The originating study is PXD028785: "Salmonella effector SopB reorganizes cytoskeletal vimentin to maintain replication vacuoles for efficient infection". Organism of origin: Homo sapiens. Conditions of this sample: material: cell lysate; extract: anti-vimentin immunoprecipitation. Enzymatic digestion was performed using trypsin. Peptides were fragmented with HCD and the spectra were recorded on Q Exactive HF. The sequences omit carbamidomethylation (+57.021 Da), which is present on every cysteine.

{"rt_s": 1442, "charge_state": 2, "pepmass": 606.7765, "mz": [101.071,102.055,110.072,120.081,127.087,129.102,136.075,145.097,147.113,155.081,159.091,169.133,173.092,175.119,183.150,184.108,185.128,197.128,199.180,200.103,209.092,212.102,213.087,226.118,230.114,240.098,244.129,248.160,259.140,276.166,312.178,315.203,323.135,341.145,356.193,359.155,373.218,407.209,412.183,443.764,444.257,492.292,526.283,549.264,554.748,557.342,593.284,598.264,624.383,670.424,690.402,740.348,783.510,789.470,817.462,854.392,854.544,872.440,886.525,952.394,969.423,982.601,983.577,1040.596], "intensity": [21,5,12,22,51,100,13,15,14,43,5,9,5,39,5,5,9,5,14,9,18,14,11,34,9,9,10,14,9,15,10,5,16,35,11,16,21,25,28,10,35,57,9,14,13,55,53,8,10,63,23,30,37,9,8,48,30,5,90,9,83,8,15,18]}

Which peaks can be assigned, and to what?
m/z 175.12: y1
m/z 276.17: y2
m/z 407.21: y3
m/z 593.28: y4
m/z 740.35: y5
m/z 854.39: y6
m/z 969.42: y7
m/z 549.26: y8^2
m/z 244.13: b2
m/z 359.16: b3
m/z 259.14: y2-NH3
m/z 952.39: y7-NH3
m/z 226.12: b2-H2O
m/z 341.15: b3-H2O
m/z 598.26: parent-NH3^2
m/z 120.08: Imm-F
m/z 159.09: Imm-W

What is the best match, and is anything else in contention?
1. DKDNFWMTR [99%]
Further peaks fit a co-eluting peptide: ETQALILAPTR, 2+, precursor 606.85. Ions: y3 373.22, y4 444.26, y5 557.34, y6 670.42, y7 783.51, y8 854.54, y9 982.60